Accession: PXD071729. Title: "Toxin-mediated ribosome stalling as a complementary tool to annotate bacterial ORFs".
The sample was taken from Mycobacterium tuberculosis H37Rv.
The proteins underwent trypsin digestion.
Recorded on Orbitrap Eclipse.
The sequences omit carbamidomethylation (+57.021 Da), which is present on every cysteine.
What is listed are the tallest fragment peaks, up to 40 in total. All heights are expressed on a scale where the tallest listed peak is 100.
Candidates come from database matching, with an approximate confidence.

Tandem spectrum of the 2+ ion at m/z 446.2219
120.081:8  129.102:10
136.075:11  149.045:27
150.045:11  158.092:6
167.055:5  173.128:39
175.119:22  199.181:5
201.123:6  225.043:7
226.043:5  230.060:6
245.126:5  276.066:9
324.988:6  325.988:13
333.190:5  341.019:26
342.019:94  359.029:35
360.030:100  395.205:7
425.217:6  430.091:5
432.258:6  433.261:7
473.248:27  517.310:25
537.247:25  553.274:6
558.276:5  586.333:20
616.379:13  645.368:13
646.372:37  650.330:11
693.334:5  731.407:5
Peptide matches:
1. CDVGTLAR (0.90)
Modified residues: only the fixed ones; Molecular formula: C35H62N12O13S; Error: +1.4 ppm; Matched intensity: 12%; Protein: Lon N-terminal domain-containing protein (Rv0434, P96280); Protein's organism: Mycobacterium tuberculosis; Neutral mass: 890.429 Da; Order not shown by the fragments: G4-A7
Peak labels: 175.119 (y1) | 517.310 (y5) | 616.379 (y6) | 731.407 (y7) | 276.066 (b2) | 158.092 (y1-NH3)